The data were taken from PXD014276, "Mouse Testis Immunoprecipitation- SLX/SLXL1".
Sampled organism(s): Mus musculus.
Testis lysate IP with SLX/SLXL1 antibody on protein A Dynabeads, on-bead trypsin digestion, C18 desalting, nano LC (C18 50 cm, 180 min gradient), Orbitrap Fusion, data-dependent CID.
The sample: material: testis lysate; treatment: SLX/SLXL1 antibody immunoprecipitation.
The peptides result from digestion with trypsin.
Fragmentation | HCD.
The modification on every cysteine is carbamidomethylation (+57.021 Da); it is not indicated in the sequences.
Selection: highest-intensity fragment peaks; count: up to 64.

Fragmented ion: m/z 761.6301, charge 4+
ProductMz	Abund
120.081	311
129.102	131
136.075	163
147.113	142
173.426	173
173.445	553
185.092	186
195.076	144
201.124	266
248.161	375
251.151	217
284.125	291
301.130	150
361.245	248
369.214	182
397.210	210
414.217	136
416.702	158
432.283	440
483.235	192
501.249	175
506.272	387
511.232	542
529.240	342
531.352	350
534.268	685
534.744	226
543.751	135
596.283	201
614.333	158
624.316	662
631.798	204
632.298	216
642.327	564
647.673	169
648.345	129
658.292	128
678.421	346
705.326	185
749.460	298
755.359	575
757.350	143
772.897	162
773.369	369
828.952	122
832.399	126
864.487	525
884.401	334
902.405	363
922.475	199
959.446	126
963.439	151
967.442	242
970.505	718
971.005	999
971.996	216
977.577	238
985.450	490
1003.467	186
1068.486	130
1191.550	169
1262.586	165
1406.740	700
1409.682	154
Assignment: EVYHLMETTPADIHPNSMLDAFVALTK [99%]
Calculated monoisotopic mass: 3042.4831 Da
Mass error: +2.7 ppm
Cleavages seen: 17 of 26
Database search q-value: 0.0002
Protein's organism: Mus musculus
Marked peaks: 120.081 is imm. F, 129.102 is y1-H2O, 136.075 is imm. Y, 147.113 is y1, 201.124 is a2, 248.161 is y2, 251.151 is HL internal, 284.125 is PAD internal, 301.130 is YH internal, 361.245 is y3, 397.210 is PADI internal, 414.217 is YHL internal, 432.283 is y4, 501.249 is a4, 511.232 is b4-H2O, 529.240 is b4, 531.352 is y5, 534.268 is PADIH internal, 543.751 is b9-H2O++, 614.333 is a5, 624.316 is b5-H2O, 642.327 is b5, 658.292 is PNSMLD internal, 678.421 is y6, 749.460 is y7, 755.359 is b6-H2O, 773.369 is b6, 828.952 is y15++, 864.487 is y8, 884.401 is b7-H2O, 902.405 is b7, 959.446 is b17-H2O++, 970.505 is y18++, 971.005 is y18++ 13C, 977.577 is y9, 985.450 is b8-H2O, 1003.467 is b8, 1406.740 is y13